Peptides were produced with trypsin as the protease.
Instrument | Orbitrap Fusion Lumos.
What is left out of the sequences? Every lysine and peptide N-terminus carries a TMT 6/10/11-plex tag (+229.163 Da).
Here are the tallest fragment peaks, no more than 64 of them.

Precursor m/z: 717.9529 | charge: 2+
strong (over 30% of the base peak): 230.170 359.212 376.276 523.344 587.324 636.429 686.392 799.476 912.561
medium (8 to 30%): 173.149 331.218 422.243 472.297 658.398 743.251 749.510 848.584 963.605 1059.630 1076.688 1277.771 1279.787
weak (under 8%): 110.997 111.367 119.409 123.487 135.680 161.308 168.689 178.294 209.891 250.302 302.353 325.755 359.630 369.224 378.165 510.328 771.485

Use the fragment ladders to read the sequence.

Neutral precursor mass: 1433.891 Da, from m/z 717.9529 at charge 2+.

y-ion ladder, read starting at the C-terminus, from H2O plus a proton (19.018):
y1 376.276: +357.258 = K(+229.16)
y2 523.344: +147.068 = F
y3 636.429: +113.085 = L/I
y4 749.510: +113.081 = L/I
y5 848.584: +99.074 = V
y6 963.605: +115.021 = D
y7 1076.688: +113.083 = L/I
Gap between the last y ion and the whole peptide (MH+): 358.21 = E with the terminal +229.16

b ladder as read from the N-terminus, with a proton (1.007) as the base:
b1 359.212: +358.205 = E with the terminal +229.16
b2 472.297: +113.085 = L/I
b3 587.324: +115.027 = D
b4 686.392: +99.068 = V
b5 799.476: +113.084 = L/I
b6 912.561: +113.085 = L/I
b7 1059.630: +147.069 = F
How far from the last b ion to MH+ minus water? 357.26 = K(+229.16)

For the matched peptide, EIDVLIFK, the calculated mass is 1433.890 Da. The ladders do not distinguish L from I.

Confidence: high, 99%
Interpreted peaks:
376.276  y1 +K
523.344  y2 +F
636.429  y3 +I
749.510  y4 +L
848.584  y5 +V
963.605  y6 +D
1076.688  y7 +I
359.212  b1 +E
472.297  b2 +I
587.324  b3 +D
686.392  b4 +V
799.476  b5 +L
912.561  b6 +I
1059.630  b7 +F
331.218  a1
658.398  a4
771.485  a5
230.170  tag ion